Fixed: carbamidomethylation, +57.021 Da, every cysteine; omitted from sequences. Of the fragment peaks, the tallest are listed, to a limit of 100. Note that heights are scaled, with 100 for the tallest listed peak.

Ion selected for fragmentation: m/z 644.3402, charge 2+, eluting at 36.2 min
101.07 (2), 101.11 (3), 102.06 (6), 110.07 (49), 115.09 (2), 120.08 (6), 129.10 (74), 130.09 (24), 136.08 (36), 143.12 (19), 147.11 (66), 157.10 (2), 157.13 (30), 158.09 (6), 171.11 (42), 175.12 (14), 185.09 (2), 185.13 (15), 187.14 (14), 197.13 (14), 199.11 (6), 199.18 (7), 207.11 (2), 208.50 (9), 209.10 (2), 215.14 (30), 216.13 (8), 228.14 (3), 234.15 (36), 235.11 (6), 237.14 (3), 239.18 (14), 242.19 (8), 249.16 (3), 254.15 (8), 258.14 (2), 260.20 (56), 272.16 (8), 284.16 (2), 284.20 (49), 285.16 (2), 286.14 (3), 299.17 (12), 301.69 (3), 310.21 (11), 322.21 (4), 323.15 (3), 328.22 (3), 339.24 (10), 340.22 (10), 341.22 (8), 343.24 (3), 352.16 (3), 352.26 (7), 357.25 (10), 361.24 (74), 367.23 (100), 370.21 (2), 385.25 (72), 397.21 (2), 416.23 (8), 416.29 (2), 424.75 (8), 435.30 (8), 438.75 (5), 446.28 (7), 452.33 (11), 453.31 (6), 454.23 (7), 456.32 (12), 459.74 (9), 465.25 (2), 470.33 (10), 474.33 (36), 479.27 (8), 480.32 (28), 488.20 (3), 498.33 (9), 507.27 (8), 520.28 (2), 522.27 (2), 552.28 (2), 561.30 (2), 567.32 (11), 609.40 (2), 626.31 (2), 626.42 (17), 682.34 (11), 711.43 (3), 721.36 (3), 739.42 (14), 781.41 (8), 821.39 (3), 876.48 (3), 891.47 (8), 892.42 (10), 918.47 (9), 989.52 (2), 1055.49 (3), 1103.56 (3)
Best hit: ALNAHVDLGYSK [0.99]
Elemental formula: C57H90N16O18; Calculated monoisotopic mass: 1286.6619 Da; From protein: NIPSNAP domain-containing protein (NIPSNAP3B, A0ABI7WQD2); Location: 167-178; Precursor neutral mass: 1286.666 Da; Order not fixed by the main ion series: A1-L2
Explained peaks:
  101.11 K immonium
  110.07 H immonium
  129.10 y1-H2O
  130.09 y1-NH3
  136.08 Y immonium
  147.11 y1
  157.13 a2
  185.13 b2
  216.13 y2-H2O
  234.15 y2
  286.14 int DLG
  299.17 b3
  323.15 int NAH
  352.16 int HVD
  370.21 b4
  397.21 y3
  454.23 y4
  459.74 y8²⁺
  465.25 int HVDL
  479.27 a5
  507.27 b5
  552.28 y10²⁺
  567.32 y5
  682.34 y6
  721.36 b7
  781.41 y7
  891.47 b9
  918.47 y8
  989.52 y9
  1103.56 y10

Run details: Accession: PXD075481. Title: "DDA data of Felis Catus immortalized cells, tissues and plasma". The specimen is from Felis catus. Sample details: material: brain tissue; health: healthy. The sample was digested using trypsin. Which instrument and fragmentation? Q Exactive HF and HCD.